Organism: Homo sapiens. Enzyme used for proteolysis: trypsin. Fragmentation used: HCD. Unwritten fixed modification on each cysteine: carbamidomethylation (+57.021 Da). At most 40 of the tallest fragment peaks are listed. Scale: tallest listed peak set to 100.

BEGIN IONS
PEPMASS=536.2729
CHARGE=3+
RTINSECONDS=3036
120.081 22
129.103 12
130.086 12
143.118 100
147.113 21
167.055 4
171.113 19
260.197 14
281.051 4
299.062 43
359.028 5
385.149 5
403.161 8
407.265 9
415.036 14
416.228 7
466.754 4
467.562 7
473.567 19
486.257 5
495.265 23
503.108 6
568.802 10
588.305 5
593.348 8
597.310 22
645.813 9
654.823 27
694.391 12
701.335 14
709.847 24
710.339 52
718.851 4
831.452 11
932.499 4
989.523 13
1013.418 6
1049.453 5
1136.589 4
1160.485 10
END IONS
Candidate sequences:
  GIQN[Deamidated]GFGTHTWFLK (prob. 0.98)
Modifications: deamidation on N4
Formula: C76H107N19O20
Precursor error: +1.8 ppm
Neutral mass: 1605.797 Da
Order not fixed by the main ion series: G1-I2
Labelled peaks: 147.113 is y1, 260.197 is y2, 407.265 is y3, 593.348 is y4, 694.391 is y5, 831.452 is y6, 416.228 is y6^2+, 932.499 is y7, 466.754 is y7^2+, 989.523 is y8, 495.265 is y8^2+, 1136.589 is y9, 568.802 is y9^2+, 597.310 is y10^2+, 654.823 is y11^2+, 718.851 is y12^2+, 171.113 is b2, 129.103 is y1-18, 130.086 is y1-17, 486.257 is y8-18^2+, 588.305 is y10-18^2+, 645.813 is y11-18^2+, 709.847 is y12-18^2+, 710.339 is y12-17^2+, 143.118 is a2, 120.081 is immonium F